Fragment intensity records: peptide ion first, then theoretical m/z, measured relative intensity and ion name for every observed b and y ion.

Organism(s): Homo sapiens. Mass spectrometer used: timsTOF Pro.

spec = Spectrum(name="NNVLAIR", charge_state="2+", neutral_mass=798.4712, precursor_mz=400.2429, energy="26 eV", mz=[229.093, 288.203, 359.240, 472.324, 571.393, 685.436], relInt=[46, 38, 100, 54, 35, 27], annotation=["b2", "y2", "y3", "y4", "y5", "y6"])

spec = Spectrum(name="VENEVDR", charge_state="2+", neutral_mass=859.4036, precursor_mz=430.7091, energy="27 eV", mz=[343.161, 389.214, 518.257, 632.300, 686.299, 761.342], relInt=[29, 28, 28, 100, 26, 63], annotation=["b3", "y3", "y4", "y5", "b6", "y6"])

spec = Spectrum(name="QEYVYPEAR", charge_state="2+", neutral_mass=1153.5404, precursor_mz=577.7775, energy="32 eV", mz=[246.156, 258.108, 472.251, 520.240, 635.315, 734.383, 897.446, 909.399, 1026.489], relInt=[36, 41, 49, 33, 68, 100, 58, 26, 18], annotation=["y2", "b2", "y4", "b4", "y5", "y6", "y7", "b7", "y8"])

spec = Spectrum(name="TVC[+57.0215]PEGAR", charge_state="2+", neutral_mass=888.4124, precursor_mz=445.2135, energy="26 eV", mz=[303.178, 432.220, 529.273, 689.304, 788.372], relInt=[65, 57, 88, 100, 64], annotation=["y3", "y4", "y5", "y6", "y7"])

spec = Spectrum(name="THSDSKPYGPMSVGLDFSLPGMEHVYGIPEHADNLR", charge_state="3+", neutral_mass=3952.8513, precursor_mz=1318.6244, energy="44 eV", mz=[441.173, 656.300, 725.369, 951.464, 953.936, 967.963, 1141.555, 1286.086, 1333.655, 1335.620, 1377.171], relInt=[99, 55, 70, 57, 75, 62, 47, 81, 100, 76, 99], annotation=["b4", "b6", "y6", "y8", "b18++", "y17++", "y20++", "b24++", "y24++", "b25++", "y25++"])

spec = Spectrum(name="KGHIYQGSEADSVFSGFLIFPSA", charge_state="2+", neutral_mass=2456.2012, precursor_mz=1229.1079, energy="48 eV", mz=[274.140, 421.208, 534.292, 794.445, 938.498, 1186.549, 1273.581, 1606.750], relInt=[97, 72, 68, 100, 52, 67, 68, 55], annotation=["y3", "y4", "y5", "y7", "y9", "b11", "b12", "b15"])

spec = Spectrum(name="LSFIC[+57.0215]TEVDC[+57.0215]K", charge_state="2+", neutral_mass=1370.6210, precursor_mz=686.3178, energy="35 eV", mz=[348.192, 422.170, 461.276, 521.239, 621.307, 650.281, 751.329, 911.360, 1024.444, 1171.512], relInt=[37, 53, 53, 50, 74, 100, 67, 58, 60, 66], annotation=["b3", "y3", "b4", "y4", "b5", "y5", "y6", "y7", "y8", "y9"])

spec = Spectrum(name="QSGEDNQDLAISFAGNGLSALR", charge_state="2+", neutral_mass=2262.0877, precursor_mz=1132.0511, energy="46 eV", mz=[359.240, 446.272, 517.189, 616.378, 631.232, 759.290, 787.442, 858.479, 874.317, 987.401, 1005.548, 1058.438, 1092.580, 1171.523, 1205.664, 1258.555, 1276.701], relInt=[24, 61, 52, 75, 50, 65, 60, 57, 45, 80, 100, 79, 67, 71, 44, 70, 61], annotation=["y3", "y4", "b5", "y6", "b6", "b7", "y8", "y9", "b8", "b9", "y10", "b10", "y11", "b11", "y12", "b12", "y13"])

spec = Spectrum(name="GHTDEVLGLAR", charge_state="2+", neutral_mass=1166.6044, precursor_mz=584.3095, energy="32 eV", mz=[296.135, 411.162, 529.346, 540.205, 628.414, 757.457, 872.484, 973.531, 993.500], relInt=[55, 80, 48, 100, 30, 45, 49, 73, 28], annotation=["b3", "b4", "y5", "b5", "y6", "y7", "y8", "y9", "b10"])

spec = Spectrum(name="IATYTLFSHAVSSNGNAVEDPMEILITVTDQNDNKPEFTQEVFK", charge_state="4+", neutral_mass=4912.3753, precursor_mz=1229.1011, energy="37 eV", mz=[550.287, 775.386, 810.440, 832.407, 867.926, 917.460, 981.981, 1027.510, 1034.531, 1039.495, 1127.055, 1153.542, 1204.636, 1291.668, 1304.661, 1378.700, 1418.707, 1476.221, 1540.742, 1590.276, 1682.816], relInt=[41, 61, 33, 58, 100, 66, 44, 74, 33, 60, 43, 30, 26, 47, 34, 33, 35, 77, 44, 48, 33], annotation=["b5", "b15++", "b7", "b16++", "b17++", "b18++", "b19++", "y8", "b9", "b20++", "y19++", "b22++", "b11", "b12", "y22++", "b13", "y24++", "y25++", "y26++", "y27++", "y29++"])

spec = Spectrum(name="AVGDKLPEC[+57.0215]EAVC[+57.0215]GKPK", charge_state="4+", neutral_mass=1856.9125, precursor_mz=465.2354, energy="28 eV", mz=[228.134, 244.166, 344.694, 429.282, 584.340, 589.313, 637.797, 688.381, 715.326, 759.418, 888.461, 970.466, 1048.491, 1099.509, 1177.534], relInt=[32, 54, 100, 62, 41, 60, 11, 40, 56, 38, 38, 23, 27, 64, 23], annotation=["b3", "y2", "y6++", "y4", "b6", "y5", "y11++", "y6", "b13++", "y7", "y8", "b9", "y9", "b10", "y10"])